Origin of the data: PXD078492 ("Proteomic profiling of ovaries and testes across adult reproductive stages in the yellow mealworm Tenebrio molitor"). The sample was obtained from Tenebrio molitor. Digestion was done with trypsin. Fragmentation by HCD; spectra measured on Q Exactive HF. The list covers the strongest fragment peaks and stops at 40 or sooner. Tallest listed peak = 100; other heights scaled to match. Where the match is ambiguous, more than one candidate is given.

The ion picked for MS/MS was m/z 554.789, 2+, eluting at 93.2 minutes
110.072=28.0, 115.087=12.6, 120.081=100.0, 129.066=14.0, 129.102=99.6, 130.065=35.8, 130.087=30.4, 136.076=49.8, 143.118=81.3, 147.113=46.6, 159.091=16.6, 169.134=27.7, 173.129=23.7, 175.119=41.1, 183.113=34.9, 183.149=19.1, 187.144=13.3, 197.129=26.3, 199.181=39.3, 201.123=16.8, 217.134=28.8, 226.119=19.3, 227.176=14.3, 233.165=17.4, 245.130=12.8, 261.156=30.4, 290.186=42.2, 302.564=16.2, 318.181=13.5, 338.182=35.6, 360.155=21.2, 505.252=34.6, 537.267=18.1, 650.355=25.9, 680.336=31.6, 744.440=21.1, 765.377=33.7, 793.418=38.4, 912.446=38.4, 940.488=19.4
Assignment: VPFDLFENK [99%]
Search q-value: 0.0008 | Measured neutral mass: 1107.563 Da | Order taken from the database: F6-E7
Peak annotations:
- 147.113: y1
- 261.156: y2
- 537.267: y4
- 650.355: y5
- 765.377: y6
- 912.446: y7
- 505.252: y8^2
- 197.129: b2
- 129.102: y1-H2O
- 130.087: y1-NH3
- 169.134: a2
- 360.155: int PFD
- 120.081: imm. F